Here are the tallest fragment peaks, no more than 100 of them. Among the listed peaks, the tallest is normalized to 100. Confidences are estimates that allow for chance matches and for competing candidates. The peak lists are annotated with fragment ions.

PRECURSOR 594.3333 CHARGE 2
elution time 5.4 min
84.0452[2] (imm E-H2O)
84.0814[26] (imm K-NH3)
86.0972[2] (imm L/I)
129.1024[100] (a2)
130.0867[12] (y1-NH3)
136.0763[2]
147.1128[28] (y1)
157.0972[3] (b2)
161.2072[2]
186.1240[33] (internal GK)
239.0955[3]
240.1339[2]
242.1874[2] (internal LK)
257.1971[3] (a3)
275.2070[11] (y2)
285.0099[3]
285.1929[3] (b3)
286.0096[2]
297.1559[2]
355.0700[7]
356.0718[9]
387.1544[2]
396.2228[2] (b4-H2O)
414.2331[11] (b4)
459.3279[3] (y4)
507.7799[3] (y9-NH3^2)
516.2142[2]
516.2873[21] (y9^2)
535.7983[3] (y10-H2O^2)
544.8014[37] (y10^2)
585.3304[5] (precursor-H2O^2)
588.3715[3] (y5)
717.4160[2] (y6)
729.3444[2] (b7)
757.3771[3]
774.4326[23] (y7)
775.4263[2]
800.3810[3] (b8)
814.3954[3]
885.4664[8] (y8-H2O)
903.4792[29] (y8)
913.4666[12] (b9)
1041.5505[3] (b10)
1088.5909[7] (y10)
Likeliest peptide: VGKEGEEALKK (high, 99%)
Elemental formula: C51H90N14O18
Mass error: -3.1 ppm
Bonds covered: 10 of 10
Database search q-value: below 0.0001
Protein match: Chemotaxis protein MotB (MXAN_0855, Q1DE07)
Position in protein: 167-177
Taxon: Myxococcus xanthus
Observed mass: 1186.652 Da
Residues the ladder does not order: none

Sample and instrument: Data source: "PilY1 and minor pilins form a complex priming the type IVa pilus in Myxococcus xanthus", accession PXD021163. Taxon: Myxococcus xanthus DK 1622. The sample: strain: DK1622 derivative. Proteolysis: trypsin. The peptides were measured on Q Exactive.